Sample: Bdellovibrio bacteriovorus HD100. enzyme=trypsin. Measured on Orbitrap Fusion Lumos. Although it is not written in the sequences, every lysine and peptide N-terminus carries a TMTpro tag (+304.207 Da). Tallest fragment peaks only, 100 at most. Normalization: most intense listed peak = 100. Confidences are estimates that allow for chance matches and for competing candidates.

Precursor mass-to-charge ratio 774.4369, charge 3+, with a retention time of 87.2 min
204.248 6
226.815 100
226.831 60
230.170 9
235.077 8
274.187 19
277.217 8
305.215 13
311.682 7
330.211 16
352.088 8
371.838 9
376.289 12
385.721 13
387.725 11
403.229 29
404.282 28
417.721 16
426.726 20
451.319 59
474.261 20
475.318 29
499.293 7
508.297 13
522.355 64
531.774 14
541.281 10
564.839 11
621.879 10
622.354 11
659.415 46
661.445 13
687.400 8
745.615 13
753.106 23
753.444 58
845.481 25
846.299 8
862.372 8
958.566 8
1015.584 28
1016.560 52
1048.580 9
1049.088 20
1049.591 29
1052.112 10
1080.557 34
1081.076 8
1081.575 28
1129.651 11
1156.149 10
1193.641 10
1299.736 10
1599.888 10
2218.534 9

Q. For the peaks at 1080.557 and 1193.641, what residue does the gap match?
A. Observed 113.084, residue mass 113.084, matched to leucine or isoleucine (L/I).

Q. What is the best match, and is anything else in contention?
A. VAM[Oxidation]ETLDLLGLADHAK (0.99)

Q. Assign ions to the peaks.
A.
- 305.215: intact tag
- 330.211: y3(2+)
- 376.289: a1
- 387.725: y4(2+)
- 404.282: b1
- 451.319: y1
- 475.318: b2
- 499.293: y7-H2O(2+)
- 508.297: y7(2+)
- 522.355: y2
- 564.839: y8(2+)
- 622.354: b3
- 659.415: y3
- 687.400: b4-CH4SO
- 753.106: parent-CH4SO(3+)
- 753.444: parent-CH4SO(3+) M+1
- 845.481: y5
- 958.566: y6
- 1015.584: y7
- 1016.560: b7-CH4SO
- 1080.557: b7
- 1193.641: b8

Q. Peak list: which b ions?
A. b1, b2, b3, b7 and b8.

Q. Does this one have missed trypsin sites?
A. None present.

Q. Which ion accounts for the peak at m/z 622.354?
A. The peak at m/z 622.354 belongs to b3, i.e. the first 3 residues (VAM), charge 1+.

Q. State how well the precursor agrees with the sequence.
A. The calculated value is m/z 774.4392, and the resulting error is -3.0 ppm.